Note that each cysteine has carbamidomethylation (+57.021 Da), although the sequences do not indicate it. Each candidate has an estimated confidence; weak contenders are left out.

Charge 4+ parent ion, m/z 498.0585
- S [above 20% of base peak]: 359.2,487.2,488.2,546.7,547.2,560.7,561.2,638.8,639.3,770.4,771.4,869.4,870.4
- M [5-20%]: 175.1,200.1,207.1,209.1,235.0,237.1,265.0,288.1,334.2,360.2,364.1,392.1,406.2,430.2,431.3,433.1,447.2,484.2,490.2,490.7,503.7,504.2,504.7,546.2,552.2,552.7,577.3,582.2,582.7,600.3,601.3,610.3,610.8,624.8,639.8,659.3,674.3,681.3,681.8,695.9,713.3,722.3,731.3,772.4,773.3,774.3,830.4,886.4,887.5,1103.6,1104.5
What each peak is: 175.1: y1, 288.1: y2, 359.2: y3, 430.2: y4, 487.2: y5, 600.3: y6, 770.4: y8, 869.4: y9, 504.2: y10²⁺, 1103.6: y11, 722.3: y14²⁺, 447.2: b4, 546.2: b5, 659.3: b6, 886.4: b8, 610.3: b11²⁺, 638.8: b12²⁺, 695.9: b13²⁺, 560.7: b10²⁺ or y16³⁺, 360.2: y3 isotope, 488.2: y5 isotope, 771.4: y8 isotope, 870.4: y9 isotope, 887.5: b8 isotope, 1104.5: y11 isotope
Possible peptides:
* IPVHVILNPHVGLIGAAIR (firm)
Modified residues: none
Elemental formula: C93H157N27O21
Calculated mass: 1988.2047 Da
Intensity explained: 56%
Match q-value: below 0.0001

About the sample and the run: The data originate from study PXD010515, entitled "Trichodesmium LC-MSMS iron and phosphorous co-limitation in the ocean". Sampled organism(s): Trichodesmium erythraeum IMS101. Sample conditions: strain: IMS101. Proteins were cut into peptides with trypsin. Acquisition was done on Orbitrap Fusion. Low-resolution MS/MS; allow 0.5 m/z on fragment masses.